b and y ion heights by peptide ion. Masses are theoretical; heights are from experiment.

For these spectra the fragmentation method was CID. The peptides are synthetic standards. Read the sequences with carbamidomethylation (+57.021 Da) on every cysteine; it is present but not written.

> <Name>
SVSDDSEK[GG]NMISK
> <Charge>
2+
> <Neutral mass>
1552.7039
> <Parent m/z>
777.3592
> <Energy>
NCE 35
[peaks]
1. pico 234.145 intens. 90 "y2"
2. pico 274.140 intens. 10 "b3"
3. pico 347.229 intens. 50 "y3"
4. pico 389.167 intens. 20 "b4"
5. pico 478.269 intens. 70 "y4"
6. pico 504.194 intens. 30 "b5"
7. pico 525.766 intens. 40 "y8²⁺"
8. pico 583.280 intens. 70 "y9²⁺"
9. pico 591.226 intens. 70 "b6"
10. pico 592.312 intens. 200 "y5"
11. pico 604.248 intens. 10 "b10²⁺"
12. pico 640.793 intens. 110 "y10²⁺"
13. pico 660.790 intens. 10 "b11²⁺"
14. pico 684.309 intens. 1000 "y11²⁺"
15. pico 704.306 intens. 10 "b12²⁺"
16. pico 720.268 intens. 370 "b7"
17. pico 733.843 intens. 40 "y12²⁺"
18. pico 834.450 intens. 160 "y6"
19. pico 962.406 intens. 80 "b8"
20. pico 963.493 intens. 120 "y7"
21. pico 1050.525 intens. 180 "y8"
22. pico 1076.449 intens. 30 "b9"
23. pico 1165.552 intens. 70 "y9"
24. pico 1207.490 intens. 60 "b10"
25. pico 1280.579 intens. 40 "y10"
26. pico 1320.574 intens. 160 "b11"
27. pico 1367.611 intens. 90 "y11"
28. pico 1407.606 intens. 40 "b12"

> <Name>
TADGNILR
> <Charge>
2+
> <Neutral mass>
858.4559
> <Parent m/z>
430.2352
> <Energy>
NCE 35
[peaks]
1. pico 173.092 intens. 290 "b2"
2. pico 175.119 intens. 70 "y1"
3. pico 288.203 intens. 170 "y2"
4. pico 344.193 intens. 20 "y6²⁺"
5. pico 345.140 intens. 20 "b4"
6. pico 379.711 intens. 30 "y7²⁺"
7. pico 401.287 intens. 60 "y3"
8. pico 459.183 intens. 10 "b5"
9. pico 515.330 intens. 40 "y4"
10. pico 572.352 intens. 180 "y5"
11. pico 685.352 intens. 20 "b7"
12. pico 687.378 intens. 1000 "y6"
13. pico 758.416 intens. 30 "y7"

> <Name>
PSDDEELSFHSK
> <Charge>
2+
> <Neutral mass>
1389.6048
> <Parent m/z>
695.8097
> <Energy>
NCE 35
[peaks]
1. pico 234.145 intens. 133 "y2"
2. pico 300.119 intens. 267 "b3"
3. pico 359.698 intens. 200 "y6²⁺"
4. pico 371.204 intens. 267 "y3"
5. pico 415.146 intens. 600 "b4"
6. pico 424.219 intens. 133 "y7²⁺"
7. pico 488.740 intens. 67 "y8²⁺"
8. pico 518.272 intens. 400 "y4"
9. pico 544.189 intens. 333 "b5"
10. pico 546.254 intens. 67 "y9²⁺"
11. pico 579.241 intens. 200 "b10²⁺"
12. pico 603.767 intens. 467 "y10²⁺"
13. pico 605.304 intens. 1000 "y5"
14. pico 622.757 intens. 333 "b11²⁺"
15. pico 647.283 intens. 600 "y11²⁺"
16. pico 673.231 intens. 1000 "b6"
17. pico 718.388 intens. 1000 "y6"
18. pico 786.315 intens. 333 "b7"
19. pico 847.431 intens. 533 "y7"
20. pico 873.347 intens. 200 "b8"
21. pico 976.473 intens. 533 "y8"
22. pico 1091.500 intens. 267 "y9"
23. pico 1157.475 intens. 400 "b10"
24. pico 1206.527 intens. 400 "y10"
25. pico 1244.507 intens. 200 "b11"
26. pico 1293.559 intens. 267 "y11"

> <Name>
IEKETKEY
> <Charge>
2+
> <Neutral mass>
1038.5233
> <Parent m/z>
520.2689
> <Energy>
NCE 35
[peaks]
1. pico 182.081 intens. 118 "y1"
2. pico 243.134 intens. 388 "b2"
3. pico 250.639 intens. 24 "b4²⁺"
4. pico 270.637 intens. 24 "y4²⁺"
5. pico 301.163 intens. 24 "b5²⁺"
6. pico 371.229 intens. 129 "b3"
7. pico 399.206 intens. 718 "y6²⁺"
8. pico 429.732 intens. 388 "b7²⁺"
9. pico 439.219 intens. 482 "y3"
10. pico 463.727 intens. 318 "y7²⁺"
11. pico 500.271 intens. 129 "b4"
12. pico 540.266 intens. 235 "y4"
13. pico 601.319 intens. 71 "b5"
14. pico 669.309 intens. 318 "y5"
15. pico 729.414 intens. 271 "b6"
16. pico 797.404 intens. 1000 "y6"
17. pico 858.457 intens. 141 "b7"
18. pico 926.447 intens. 129 "y7"

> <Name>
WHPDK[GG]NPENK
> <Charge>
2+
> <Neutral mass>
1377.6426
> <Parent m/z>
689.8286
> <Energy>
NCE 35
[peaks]
1. pico 261.156 intens. 40 "y2"
2. pico 324.146 intens. 570 "b2"
3. pico 389.685 intens. 30 "b5²⁺"
4. pico 487.251 intens. 70 "y4"
5. pico 528.259 intens. 50 "y8²⁺"
6. pico 536.225 intens. 90 "b4"
7. pico 559.754 intens. 40 "b8²⁺"
8. pico 596.789 intens. 70 "y9²⁺"
9. pico 601.294 intens. 20 "y5"
10. pico 616.776 intens. 50 "b9²⁺"
11. pico 778.363 intens. 10 "b5"
12. pico 843.432 intens. 70 "y6"
13. pico 892.406 intens. 70 "b6"
14. pico 958.459 intens. 10 "y7"
15. pico 1055.512 intens. 1000 "y8"
16. pico 1118.501 intens. 50 "b8"
17. pico 1232.544 intens. 20 "b9"

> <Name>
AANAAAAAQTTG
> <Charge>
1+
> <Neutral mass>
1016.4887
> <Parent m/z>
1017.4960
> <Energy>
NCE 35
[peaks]
1. pico 328.162 intens. 12 "b4"
2. pico 399.199 intens. 36 "b5"
3. pico 470.236 intens. 72 "b6"
4. pico 477.230 intens. 12 "y5"
5. pico 541.273 intens. 193 "b7"
6. pico 548.267 intens. 60 "y6"
7. pico 612.310 intens. 422 "b8"
8. pico 619.305 intens. 60 "y7"
9. pico 690.342 intens. 36 "y8"
10. pico 740.369 intens. 542 "b9"
11. pico 761.379 intens. 48 "y9"
12. pico 841.416 intens. 1000 "b10"
13. pico 875.422 intens. 48 "y10"
14. pico 942.464 intens. 759 "b11"